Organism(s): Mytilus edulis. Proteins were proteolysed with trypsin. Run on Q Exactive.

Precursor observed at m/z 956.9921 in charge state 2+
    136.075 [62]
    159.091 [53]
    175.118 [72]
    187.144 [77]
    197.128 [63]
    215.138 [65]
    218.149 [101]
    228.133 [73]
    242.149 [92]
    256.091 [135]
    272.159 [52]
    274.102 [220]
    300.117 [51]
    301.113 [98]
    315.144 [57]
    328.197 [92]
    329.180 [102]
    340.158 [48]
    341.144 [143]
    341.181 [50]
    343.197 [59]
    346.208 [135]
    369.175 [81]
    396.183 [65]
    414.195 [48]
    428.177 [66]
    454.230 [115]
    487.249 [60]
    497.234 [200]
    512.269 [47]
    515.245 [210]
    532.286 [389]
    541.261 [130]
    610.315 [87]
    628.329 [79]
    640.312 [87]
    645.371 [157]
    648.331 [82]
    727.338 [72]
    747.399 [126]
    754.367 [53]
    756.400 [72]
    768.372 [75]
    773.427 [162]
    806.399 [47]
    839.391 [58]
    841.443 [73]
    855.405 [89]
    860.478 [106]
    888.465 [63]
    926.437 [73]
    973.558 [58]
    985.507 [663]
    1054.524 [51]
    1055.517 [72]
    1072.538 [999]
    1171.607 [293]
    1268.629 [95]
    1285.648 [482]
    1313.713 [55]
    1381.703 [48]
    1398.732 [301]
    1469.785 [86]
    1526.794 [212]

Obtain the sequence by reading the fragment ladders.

The precursor appears at m/z 956.9921 with charge 2+; its neutral mass is 1911.970 Da.

y series, C-terminal residue first, counted from water plus a proton (19.018):
y2 218.149: +199.131 = a gap that could be A + K
y3 346.208: +128.059 = Q
y4 532.286: +186.078 = W
y5 645.371: +113.085 = L/I
y6 773.427: +128.056 = Q
y8 985.507: +212.080 = a gap that could be D + P
y9 1072.538: +87.031 = S
y10 1171.607: +99.069 = V
y11 1285.648: +114.041 = N
y12 1398.732: +113.084 = L/I
y13 1469.785: +71.053 = A
y14 1526.794: +57.009 = G
What remains between the final y ion and the whole peptide (MH+)? 386.18 = an unassigned stretch

b ladder as read from the N-terminus, with a proton (1.007) as the base:
b 274.102: +273.095 = a gap that could be C(+57.02) + L/I, or S + W
b 515.245: +241.143 = a gap that could be L/I + Q
b 628.329: +113.084 = L/I
b 841.443: +213.114 = a gap that could be G + R, or N + V
b 1381.703: +540.260 = an unassigned stretch

Across the two ladders, b 274.102 to the complement of y 1526.794: 113.09 = L/I

That gives <273.095>LGALNVS<212.080>QLWQ<199.131>; these steps do not settle the rest. L stands for leucine or isoleucine, which have the same mass.

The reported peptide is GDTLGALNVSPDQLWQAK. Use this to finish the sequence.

GDT accounts for the 273.095 gap (calc. 273.096).
PD accounts for the 212.080 gap (calc. 212.080).
AK accounts for the 199.131 gap (calc. 199.132).
The whole peptide comes to 1911.969 Da, against 1911.970 measured.

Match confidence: high, 99%
Peak assignments: y_2 (218.149) | y_3 (346.208) | y_4 (532.286) | y_5 (645.371) | y_6 (773.427) | y_8 (985.507) | y_9 (1072.538) | y_10 (1171.607) | y_11 (1285.648) | y_12 (1398.732) | y_13 (1469.785) | y_14 (1526.794) | b_3 (274.102) | b_6 (515.245) | b_7 (628.329) | b_9 (841.443) | b_14 (1381.703) | y_3-H2O (328.197) | y_3-NH3 (329.180) | y_6-NH3 (756.400) | y_9-H2O (1054.524) | y_9-NH3 (1055.517) | b_3-H2O (256.091) | b_4-H2O (369.175) | b_6-H2O (497.234) | b_7-H2O (610.315) | a_6 (487.249) | internal TL-CO (187.144) | internal TL-H2O (197.128) | internal TL (215.138) | internal LN (228.133) | internal QL (242.149) | internal TLG (272.159) | internal SPD (300.117) | internal WQ (315.144) | internal PDQ (341.144) | internal TLGA (343.197) | internal SPDQ (428.177) | internal PDQL (454.230) | internal PDQLW (640.312) | Imm-W (159.091)